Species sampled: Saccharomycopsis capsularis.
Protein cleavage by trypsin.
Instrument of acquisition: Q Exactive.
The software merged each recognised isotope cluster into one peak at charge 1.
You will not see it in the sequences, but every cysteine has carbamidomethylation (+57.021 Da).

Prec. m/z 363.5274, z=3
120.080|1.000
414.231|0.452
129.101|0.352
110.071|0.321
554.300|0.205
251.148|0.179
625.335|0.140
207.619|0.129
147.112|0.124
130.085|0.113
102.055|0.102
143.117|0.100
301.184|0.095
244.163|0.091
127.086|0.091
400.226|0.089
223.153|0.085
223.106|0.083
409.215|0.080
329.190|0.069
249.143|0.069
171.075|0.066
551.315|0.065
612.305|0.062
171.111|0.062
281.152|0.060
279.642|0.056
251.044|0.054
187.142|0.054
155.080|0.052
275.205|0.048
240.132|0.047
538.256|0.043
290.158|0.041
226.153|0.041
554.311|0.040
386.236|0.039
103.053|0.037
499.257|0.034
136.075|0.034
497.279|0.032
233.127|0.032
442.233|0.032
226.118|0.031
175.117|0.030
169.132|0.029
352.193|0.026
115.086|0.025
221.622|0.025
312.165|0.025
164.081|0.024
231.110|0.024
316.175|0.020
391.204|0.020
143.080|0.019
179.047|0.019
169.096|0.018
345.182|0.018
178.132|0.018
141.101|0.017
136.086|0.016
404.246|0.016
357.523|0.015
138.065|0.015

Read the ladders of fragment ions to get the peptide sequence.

The neutral mass of the precursor (m/z 363.5274, 3+) is 1087.560 Da.

Stepping through the y ions from the C-terminus, beginning from water plus a proton (19.018):
y1 147.112: +128.094 = K
y2 275.205: +128.093 = K
y3 404.246: +129.041 = E
y4 551.315: +147.069 = F
How far from the last y ion to MH+? 537.25 = a gap that this step does not resolve

In the b series, reading runs from the N-terminus and begins at a proton (1.007):
b2 251.148: +250.141 = a gap that may be H + L/I (this step gives no order)
b3 352.193: +101.045 = T
b4 409.215: +57.022 = G
b5 538.256: +129.041 = E

Together the steps give {250.141}TGEFEKK, with each open stretch written as its mass.

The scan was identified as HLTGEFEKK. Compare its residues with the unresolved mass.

250.141 Da is HL, whose residues add up to 250.143.
Whole peptide: calculated 1087.566 Da, measured 1087.560.

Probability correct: 0.90
Ions assigned: imm E at 102.055; imm H at 110.071; imm F at 120.080; y1-H2O at 129.101; y1-NH3 at 130.085; y1 at 147.112; a2 at 223.153; b2 at 251.148; y2 at 275.205; b3 at 352.193; precursor-H2O³⁺ at 357.523; y3-H2O at 386.236; b4-H2O at 391.204; y3 at 404.246; b4 at 409.215; b5 at 538.256; y4 at 551.315